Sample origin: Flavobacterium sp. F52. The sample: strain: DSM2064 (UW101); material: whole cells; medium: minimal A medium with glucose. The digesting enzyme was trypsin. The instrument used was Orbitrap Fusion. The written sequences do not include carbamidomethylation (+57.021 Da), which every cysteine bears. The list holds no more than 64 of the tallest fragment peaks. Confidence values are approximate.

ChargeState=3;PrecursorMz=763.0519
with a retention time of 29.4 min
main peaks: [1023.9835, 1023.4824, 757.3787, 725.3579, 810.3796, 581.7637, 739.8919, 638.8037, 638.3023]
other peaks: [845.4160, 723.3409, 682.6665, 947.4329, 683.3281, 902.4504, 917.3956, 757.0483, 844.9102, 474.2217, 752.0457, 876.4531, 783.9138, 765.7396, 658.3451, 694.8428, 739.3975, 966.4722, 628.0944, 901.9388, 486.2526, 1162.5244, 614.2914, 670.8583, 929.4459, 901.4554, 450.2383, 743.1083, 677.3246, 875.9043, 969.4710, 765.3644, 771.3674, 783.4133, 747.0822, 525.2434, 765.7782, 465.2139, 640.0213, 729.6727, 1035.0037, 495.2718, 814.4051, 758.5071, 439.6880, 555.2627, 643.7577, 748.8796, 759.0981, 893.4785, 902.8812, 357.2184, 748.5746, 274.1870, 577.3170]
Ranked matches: {"LKDELYHIISQHSGQSFER": 0.99}
Modified residues: none; Theoretical neutral mass: 2286.1393 Da; Share of listed intensity explained: 58%; Measured neutral mass: 2286.134 Da
Assigned peaks: 357.2184 = b3, 450.2383 = b7²⁺, 465.2139 = y8-H2O²⁺, 474.2217 = y8²⁺, 486.2526 = b4, 581.7637 = y10²⁺, 638.3023 = y11²⁺, 638.8037 = y11²⁺ iso1, 670.8583 = b11²⁺, 694.8428 = y12²⁺, 723.3409 = y6, 725.3579 = y18³⁺, 739.3975 = b12²⁺, 757.0483 = precursor-H2O³⁺, 757.3787 = precursor-NH3³⁺, 810.3796 = y7, 844.9102 = y14²⁺, 845.4160 = y14²⁺ iso1, 901.4554 = y15²⁺, 947.4329 = y8, 1023.4824 = y17²⁺, 1023.9835 = y17²⁺ iso1, 1162.5244 = y10